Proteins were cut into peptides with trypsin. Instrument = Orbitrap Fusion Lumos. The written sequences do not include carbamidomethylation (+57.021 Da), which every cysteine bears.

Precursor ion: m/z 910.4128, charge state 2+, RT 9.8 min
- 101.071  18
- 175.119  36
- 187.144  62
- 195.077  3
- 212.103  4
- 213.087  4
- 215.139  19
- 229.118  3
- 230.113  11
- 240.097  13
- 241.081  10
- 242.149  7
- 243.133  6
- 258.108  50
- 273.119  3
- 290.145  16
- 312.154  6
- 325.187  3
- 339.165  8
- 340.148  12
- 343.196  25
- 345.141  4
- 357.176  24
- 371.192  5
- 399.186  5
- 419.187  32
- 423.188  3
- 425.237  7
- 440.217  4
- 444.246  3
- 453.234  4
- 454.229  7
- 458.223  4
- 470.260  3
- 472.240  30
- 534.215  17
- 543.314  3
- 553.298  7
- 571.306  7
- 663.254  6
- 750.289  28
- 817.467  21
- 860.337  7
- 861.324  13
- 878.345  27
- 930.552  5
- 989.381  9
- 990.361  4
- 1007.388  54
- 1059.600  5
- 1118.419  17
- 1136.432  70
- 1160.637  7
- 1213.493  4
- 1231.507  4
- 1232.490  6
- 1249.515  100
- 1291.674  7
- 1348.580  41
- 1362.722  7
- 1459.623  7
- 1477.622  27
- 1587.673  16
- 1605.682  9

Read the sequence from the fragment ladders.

The 2+ precursor at m/z 910.4128 corresponds to a neutral mass of 1818.811 Da.

Stepping through the y ions from the C-terminus, beginning from water plus a proton (19.018):
y1 175.119: +156.101 = R
y2 290.145: +115.026 = D
y3 419.187: +129.042 = E
y4 534.215: +115.028 = D
y5 663.254: +129.039 = E
y6 750.289: +87.035 = S
y7 878.345: +128.056 = Q
y8 1007.388: +129.043 = E
y9 1136.432: +129.044 = E
y10 1249.515: +113.083 = L/I
y11 1348.580: +99.065 = V
y12 1477.622: +129.042 = E
y13 1605.682: +128.060 = Q
From the last y ion to the whole peptide (MH+): 214.14 = a gap that fits L/I + T (order open)

We read the b series from the N-terminus, starting from a proton (1.007):
b2 215.139: +214.132 = a gap that fits L/I + T (order open)
b3 343.196: +128.057 = Q
b4 472.240: +129.044 = E
b5 571.306: +99.066 = V

From these steps alone: [214.132 Da]QEVLEEQSEDEDR. I and L are not distinguished.

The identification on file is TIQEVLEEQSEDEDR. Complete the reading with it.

214.132 Da is TI, whose residues add up to 214.132.
Whole peptide: calculated 1818.812 Da, measured 1818.811.

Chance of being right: 0.99
Peak labels: y1 (175.119), y2 (290.145), y3 (419.187), y4 (534.215), y5 (663.254), y6 (750.289), y7 (878.345), y8 (1007.388), y9 (1136.432), y10 (1249.515), y11 (1348.580), y12 (1477.622), y13 (1605.682), b2 (215.139), b3 (343.196), b4 (472.240), b5 (571.306), y2-NH3 (273.119), y7-H2O (860.337), y7-NH3 (861.324), y8-H2O (989.381), y8-NH3 (990.361), y9-H2O (1118.419), y10-H2O (1231.507), y10-NH3 (1232.490), y12-H2O (1459.623), y13-H2O (1587.673), b3-H2O (325.187), b4-H2O (454.229), b5-H2O (553.298), a2 (187.144), a4 (444.246), a5 (543.314), int. EV (229.118), int. QE-CO (230.113), int. QE-H2O (240.097), int. IQ (242.149), int. LE (243.133), int. QE (258.108), int. QEV-H2O (339.165), int. EQS (345.141), int. QEV (357.176), int. IQE (371.192), int. IQEV (470.260), Imm-Q (101.071)